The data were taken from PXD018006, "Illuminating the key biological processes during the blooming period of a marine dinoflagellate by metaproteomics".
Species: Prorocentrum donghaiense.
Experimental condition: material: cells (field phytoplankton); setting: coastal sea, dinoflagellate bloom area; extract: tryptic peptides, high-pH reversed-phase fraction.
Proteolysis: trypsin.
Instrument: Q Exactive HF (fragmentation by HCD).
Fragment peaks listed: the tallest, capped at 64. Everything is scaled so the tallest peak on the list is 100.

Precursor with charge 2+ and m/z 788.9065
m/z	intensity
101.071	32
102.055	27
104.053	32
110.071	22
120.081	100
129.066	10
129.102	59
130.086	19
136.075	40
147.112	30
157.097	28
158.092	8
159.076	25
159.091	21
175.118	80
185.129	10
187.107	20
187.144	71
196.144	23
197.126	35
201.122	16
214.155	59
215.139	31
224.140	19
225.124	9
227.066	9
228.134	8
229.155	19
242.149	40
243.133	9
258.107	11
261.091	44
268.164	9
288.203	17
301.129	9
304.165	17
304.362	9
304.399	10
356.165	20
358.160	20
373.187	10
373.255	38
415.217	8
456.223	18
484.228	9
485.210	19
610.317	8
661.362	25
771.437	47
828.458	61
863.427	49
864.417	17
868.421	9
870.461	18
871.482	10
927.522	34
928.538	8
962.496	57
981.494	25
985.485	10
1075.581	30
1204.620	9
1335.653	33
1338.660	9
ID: QIMELVSDMELLR (prob. 99%)
Formula: C67H117N17O22S2 | Calculated mass: 1575.8001 Da | Explained intensity: 36% | Protein: ENTH domain-containing protein (PCOR1329_LOCUS64960, A0ABN9WBM3) | Order not shown by the fragments: Q1-I2, S7-D8, M9-L11
Identified fragments: 101.071 = a1, 102.055 = Imm-E, 104.053 = Imm-M, 158.092 = y1-NH3, 175.118 = y1, 214.155 = a2, 224.140 = b2-H2O, 225.124 = b2-NH3, 242.149 = b2, 288.203 = y2, 356.165 = b3-NH3, 373.187 = b3, 415.217 = LVSD internal, 484.228 = b4-H2O, 485.210 = b4-NH3, 661.362 = y5, 863.427 = y7, 962.496 = y8, 1075.581 = y9, 1204.620 = y10, 1335.653 = y11